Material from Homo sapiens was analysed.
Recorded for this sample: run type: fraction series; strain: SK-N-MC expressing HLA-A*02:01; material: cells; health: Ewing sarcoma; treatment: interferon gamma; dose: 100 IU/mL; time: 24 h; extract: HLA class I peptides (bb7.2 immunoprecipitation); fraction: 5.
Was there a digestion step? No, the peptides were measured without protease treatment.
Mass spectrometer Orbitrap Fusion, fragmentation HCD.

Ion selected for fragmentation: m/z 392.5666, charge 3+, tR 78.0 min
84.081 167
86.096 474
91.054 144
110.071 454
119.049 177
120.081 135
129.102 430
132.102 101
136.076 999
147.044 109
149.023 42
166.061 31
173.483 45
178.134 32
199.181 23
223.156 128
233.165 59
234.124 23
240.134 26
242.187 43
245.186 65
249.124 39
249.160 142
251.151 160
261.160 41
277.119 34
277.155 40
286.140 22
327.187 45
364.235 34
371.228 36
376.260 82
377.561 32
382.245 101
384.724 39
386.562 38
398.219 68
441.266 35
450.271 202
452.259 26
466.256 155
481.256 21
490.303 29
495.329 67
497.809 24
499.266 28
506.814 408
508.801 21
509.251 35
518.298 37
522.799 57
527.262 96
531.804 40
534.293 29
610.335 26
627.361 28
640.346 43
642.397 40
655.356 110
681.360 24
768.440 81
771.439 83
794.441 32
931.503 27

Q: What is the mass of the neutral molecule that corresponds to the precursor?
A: Result 1174.678 Da; calc: (m/z − 1.00728) × 3.

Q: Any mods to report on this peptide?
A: No, there is none to report.

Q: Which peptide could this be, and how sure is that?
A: YLKEFIHIL (very strong, 99%)

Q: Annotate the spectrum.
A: K-17 immonium at 84.081, L/I immonium at 86.096, H immonium at 110.071, F immonium at 120.081, y1 at 132.102, Y immonium at 136.076, internal IH-28 at 223.156, internal FI-28 at 233.165, internal LK at 242.187, y2 at 245.186, internal EF-28 at 249.124, a2 at 249.160, internal IH at 251.151, internal FI at 261.160, internal EF at 277.119, b2 at 277.155, y3-18 at 364.235, internal LKE at 371.228, y3 at 382.245, p-18(3+) at 386.562, internal FIH at 398.219, y7-18(2+) at 441.266, y7(2+) at 450.271, b7(2+) at 466.256, y4 at 495.329, y8-18(2+) at 497.809, y8(2+) at 506.814, internal LKEF at 518.298, b8(2+) at 522.799, internal EFIH at 527.262, b4 at 534.293, y5 at 642.397, b5 at 681.360, y6 at 771.439, b6 at 794.441, b7 at 931.503

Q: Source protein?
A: Actin-related protein 10 (ACTR10, Q9NZ32), residues 67 to 75.

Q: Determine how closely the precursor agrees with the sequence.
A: The m/z should be 392.5656 in theory, so the error is +2.5 ppm.